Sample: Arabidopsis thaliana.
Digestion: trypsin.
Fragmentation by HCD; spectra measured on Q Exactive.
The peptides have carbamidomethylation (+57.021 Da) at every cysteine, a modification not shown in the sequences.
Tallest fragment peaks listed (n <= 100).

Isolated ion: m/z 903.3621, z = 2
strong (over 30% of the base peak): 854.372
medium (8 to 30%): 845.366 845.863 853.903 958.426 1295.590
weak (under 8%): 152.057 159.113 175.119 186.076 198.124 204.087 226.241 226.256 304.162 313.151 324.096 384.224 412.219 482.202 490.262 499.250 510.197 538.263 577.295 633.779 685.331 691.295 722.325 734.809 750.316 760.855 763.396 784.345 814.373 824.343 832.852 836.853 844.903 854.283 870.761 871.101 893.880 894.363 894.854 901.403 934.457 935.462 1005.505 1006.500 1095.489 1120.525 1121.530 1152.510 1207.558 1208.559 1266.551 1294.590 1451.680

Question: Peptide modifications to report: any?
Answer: Modified: yes (phosphorylation on S2).

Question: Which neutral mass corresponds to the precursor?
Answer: First m/z − 1.00728, then × 2: 1804.710 Da.

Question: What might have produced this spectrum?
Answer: AS(ph)VSDNGHGSEFSFER [0.98]

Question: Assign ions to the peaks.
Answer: precursor-98^2 = 854.372, y8 = 958.426, y1 = 175.119, y13^2 = 734.809, y9 = 1095.489, y10 = 1152.510, b8-98 = 750.316, y11^2 = 633.779, precursor-18^2 = 894.363, precursor-17^2 = 894.854, y11 = 1266.551, y5 = 685.331, y7 = 901.403, y14^2 = 784.345, y2 = 304.162, y4 = 538.263, y12^2 = 691.295, y6 = 814.373

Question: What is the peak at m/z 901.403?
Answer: At m/z 901.403: y7, corresponding to the last 7 residues (SEFSFER), charge 1+.

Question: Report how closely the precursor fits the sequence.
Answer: The calculated value is m/z 903.3600, and the resulting error is +2.4 ppm.

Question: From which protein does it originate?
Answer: Vesicle-associated protein 1-1 (PVA11, Q8VZ95), residues 163 to 178 (shared; other genes: 1).

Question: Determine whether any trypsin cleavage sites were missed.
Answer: Count: 0.